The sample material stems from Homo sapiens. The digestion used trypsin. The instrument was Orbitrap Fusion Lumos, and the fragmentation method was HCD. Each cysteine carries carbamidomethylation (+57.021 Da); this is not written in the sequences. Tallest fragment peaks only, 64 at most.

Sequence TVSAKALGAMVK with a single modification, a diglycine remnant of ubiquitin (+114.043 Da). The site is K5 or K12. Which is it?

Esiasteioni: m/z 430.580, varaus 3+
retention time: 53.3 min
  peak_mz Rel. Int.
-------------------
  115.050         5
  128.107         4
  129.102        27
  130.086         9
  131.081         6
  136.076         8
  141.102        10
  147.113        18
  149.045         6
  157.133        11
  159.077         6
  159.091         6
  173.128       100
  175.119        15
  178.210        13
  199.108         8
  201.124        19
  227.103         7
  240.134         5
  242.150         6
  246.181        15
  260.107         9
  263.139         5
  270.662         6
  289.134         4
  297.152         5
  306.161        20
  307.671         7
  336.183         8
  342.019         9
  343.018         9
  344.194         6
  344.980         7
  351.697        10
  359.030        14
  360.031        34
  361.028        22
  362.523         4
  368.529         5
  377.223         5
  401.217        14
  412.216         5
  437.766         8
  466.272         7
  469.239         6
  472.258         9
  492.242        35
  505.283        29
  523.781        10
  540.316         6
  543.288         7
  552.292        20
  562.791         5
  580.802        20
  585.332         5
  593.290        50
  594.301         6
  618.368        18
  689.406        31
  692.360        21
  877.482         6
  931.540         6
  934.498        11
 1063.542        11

The peptide is TVSAK(+114.04)ALGAMVK, with the modification on K5. What is seen for y5 at 505.283, y6 at 618.368 and y7 at 689.406 fits K5 and does not fit K12.

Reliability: 0.99
Peak labels: 147.113 = y1 | 246.181 = y2 | 377.223 = y3 | 505.283 = y5 | 618.368 = y6 | 689.406 = y7 | 931.540 = y8 | 466.272 = y8^2 | 201.124 = b2 | 129.102 = y1-H2O | 130.086 = y1-NH3 | 173.128 = a2 | 242.150 = ALG internal | 260.107 = GAM internal | 401.217 = SAK(+114.04) internal